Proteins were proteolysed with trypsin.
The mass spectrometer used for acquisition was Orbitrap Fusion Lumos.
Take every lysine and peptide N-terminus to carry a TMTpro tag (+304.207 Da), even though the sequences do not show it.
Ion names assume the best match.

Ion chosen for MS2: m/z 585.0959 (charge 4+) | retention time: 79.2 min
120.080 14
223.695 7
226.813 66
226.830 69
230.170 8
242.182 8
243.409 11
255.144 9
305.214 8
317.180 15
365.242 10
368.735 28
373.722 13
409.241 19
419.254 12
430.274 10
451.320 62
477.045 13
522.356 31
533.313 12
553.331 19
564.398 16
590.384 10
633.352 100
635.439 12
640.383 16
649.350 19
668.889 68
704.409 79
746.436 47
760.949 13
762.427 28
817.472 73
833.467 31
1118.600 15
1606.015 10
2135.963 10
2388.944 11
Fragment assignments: [(451.320, "y1"), (368.735, "y3(2+)"), (533.313, "y6(2+)"), (640.383, "y8(2+)"), (668.889, "y9(2+)"), (704.409, "y10(2+)"), (760.949, "y11(2+)"), (419.254, "b1"), (633.352, "b3"), (746.436, "b4"), (817.472, "b5"), (305.214, "cleaved tag")]
Ranked matches:
* NVDLALAGITITDERK, 99%
Elemental formula: C90[13C]14H179N23[15N]4O32
Calculated mass: 2336.3561 Da
Precursor error: -0.7 ppm
Matched intensity: 52%
Bonds covered: 10 of 15
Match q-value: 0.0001
Observed mass: 2336.354 Da